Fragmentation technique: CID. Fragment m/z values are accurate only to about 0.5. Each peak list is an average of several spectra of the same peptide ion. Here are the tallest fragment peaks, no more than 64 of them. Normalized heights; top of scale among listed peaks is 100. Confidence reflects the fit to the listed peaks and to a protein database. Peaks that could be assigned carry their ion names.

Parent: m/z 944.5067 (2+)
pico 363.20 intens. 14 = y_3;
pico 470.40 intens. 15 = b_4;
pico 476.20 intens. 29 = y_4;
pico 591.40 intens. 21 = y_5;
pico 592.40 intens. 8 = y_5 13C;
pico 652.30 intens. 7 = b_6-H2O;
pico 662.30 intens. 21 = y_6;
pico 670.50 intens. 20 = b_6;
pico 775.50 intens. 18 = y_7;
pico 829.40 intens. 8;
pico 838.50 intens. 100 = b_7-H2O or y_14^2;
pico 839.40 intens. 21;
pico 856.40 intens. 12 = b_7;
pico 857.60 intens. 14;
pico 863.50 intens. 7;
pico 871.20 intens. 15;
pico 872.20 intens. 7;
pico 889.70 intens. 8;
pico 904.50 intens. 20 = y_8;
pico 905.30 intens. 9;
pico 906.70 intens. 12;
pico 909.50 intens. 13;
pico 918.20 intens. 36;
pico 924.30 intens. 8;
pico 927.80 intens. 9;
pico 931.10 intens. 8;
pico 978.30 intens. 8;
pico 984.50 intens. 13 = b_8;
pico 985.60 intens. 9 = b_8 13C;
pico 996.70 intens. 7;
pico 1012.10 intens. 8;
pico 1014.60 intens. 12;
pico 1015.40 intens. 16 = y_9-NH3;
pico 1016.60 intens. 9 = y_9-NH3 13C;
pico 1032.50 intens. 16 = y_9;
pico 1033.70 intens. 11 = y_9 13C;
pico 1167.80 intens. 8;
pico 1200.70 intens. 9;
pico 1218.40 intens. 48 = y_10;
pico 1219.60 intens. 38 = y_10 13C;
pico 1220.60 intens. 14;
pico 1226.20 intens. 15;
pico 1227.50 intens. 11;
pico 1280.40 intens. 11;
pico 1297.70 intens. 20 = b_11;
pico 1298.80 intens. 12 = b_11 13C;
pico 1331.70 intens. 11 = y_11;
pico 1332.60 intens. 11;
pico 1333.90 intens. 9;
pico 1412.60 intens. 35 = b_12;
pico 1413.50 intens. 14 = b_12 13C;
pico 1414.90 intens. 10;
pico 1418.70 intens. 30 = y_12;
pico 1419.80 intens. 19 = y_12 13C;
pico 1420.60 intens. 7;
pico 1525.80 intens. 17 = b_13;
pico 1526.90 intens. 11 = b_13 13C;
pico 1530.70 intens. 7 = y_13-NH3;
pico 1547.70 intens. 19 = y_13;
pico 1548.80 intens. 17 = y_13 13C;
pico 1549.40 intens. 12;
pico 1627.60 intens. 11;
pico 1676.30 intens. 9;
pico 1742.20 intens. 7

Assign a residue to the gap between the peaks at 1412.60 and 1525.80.
Taking the difference yields 113.20, in agreement with leucine or isoleucine (L/I), residue mass 113.08.

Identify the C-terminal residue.
That is lysine (K).

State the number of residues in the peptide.
Residue count: 16.

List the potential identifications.
VIKESLWQELADITDK
How sure: confident

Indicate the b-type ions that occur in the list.
b4, b6, b7, b8, b11, b12 and b13.

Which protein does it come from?
Uncharacterized protein YbeL (ybeL, P0AAT9), residues 81 to 96.